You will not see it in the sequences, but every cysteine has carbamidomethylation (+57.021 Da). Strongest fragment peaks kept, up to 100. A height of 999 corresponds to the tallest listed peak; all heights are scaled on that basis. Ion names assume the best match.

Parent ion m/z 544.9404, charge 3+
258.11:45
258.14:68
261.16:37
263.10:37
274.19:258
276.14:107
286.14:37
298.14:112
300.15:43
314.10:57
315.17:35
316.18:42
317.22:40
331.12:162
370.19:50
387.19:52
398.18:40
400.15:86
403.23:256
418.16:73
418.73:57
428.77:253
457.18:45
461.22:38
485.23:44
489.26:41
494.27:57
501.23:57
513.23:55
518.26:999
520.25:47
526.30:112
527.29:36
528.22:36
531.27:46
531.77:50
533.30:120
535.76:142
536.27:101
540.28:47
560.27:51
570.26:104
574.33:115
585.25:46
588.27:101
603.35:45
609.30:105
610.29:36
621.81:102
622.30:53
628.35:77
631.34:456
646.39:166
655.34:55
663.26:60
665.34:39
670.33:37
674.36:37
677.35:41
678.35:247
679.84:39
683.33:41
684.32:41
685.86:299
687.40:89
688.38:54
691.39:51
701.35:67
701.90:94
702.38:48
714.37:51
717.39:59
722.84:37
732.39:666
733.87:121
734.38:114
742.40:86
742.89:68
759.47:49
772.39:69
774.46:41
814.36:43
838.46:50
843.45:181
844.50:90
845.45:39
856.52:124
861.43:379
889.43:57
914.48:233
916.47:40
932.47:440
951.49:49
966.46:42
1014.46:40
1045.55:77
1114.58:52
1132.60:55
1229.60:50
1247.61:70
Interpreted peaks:
258.14  b3
274.19  y2
316.18  y5^2
331.12  SQD internal
387.19  DSIA internal
403.23  y3
418.16  SQDS internal
501.23  b5
518.26  y4
560.27  a6
570.26  b6-H2O
588.27  b6
631.34  y5
679.84  y12-NH3^2
683.33  b7-H2O
684.32  b7-NH3
701.35  b7
732.39  y6
772.39  b8
861.43  y7
932.47  y8
1045.55  y9
1114.58  y10-H2O
1132.60  y10
1229.60  y11-H2O
1247.61  y11
Ranked matches:
  GISQDSIAETLDEVR, probability 0.99
Error: -0.5 ppm
Cleavages seen: 11 of 14
Protein: D-alanine-D-alanine ligase family protein (MXAN_4097, Q1D4Z8)
Location: 152-166
Protein's organism: Myxococcus xanthus

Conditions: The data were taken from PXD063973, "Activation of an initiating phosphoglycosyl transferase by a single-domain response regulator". The sample under study is from Myxococcus xanthus DK 1622. Sample details: strain: DK1622 background; material: cells. Peptides were generated by digestion with trypsin. Instrument and fragmentation method: Orbitrap Exploris 480, HCD.